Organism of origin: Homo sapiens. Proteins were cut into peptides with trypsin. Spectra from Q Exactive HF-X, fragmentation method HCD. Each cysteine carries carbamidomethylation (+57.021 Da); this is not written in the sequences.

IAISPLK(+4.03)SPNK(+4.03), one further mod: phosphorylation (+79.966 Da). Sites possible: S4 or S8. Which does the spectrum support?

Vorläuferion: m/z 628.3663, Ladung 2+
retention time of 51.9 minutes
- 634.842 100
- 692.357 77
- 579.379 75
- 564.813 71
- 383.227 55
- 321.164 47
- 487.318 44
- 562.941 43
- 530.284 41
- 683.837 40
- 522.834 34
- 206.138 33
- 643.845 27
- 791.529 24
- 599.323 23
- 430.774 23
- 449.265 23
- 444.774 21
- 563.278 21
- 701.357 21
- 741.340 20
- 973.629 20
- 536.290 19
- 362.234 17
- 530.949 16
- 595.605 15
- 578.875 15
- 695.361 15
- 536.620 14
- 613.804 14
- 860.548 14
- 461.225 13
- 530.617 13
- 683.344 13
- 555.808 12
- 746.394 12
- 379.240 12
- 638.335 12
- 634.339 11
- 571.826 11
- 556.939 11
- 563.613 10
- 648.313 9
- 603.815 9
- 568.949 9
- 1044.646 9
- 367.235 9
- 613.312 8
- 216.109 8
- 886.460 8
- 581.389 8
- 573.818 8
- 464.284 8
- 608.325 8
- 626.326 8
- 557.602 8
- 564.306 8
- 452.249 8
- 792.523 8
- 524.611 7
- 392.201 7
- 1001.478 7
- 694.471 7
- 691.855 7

The location is S4: IAIS(+79.97)PLK(+4.03)SPNK(+4.03). On the basis of y4 at 449.265, y5 at 581.389 and y7 at 791.529, the site that fits is S4, not S8.

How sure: 99%
Peak labels: 362.234 is y3 | 367.235 is b4-H3PO4 | 430.774 is y8-H3PO4++ | 449.265 is y4 | 464.284 is b5-H3PO4 | 487.318 is y9-H3PO4++ | 522.834 is y10-H3PO4++ | 571.826 is y10++ | 579.379 is p-H3PO4++ | 581.389 is y5 | 694.471 is y6 | 791.529 is y7 | 860.548 is y8-H3PO4 | 973.629 is y9-H3PO4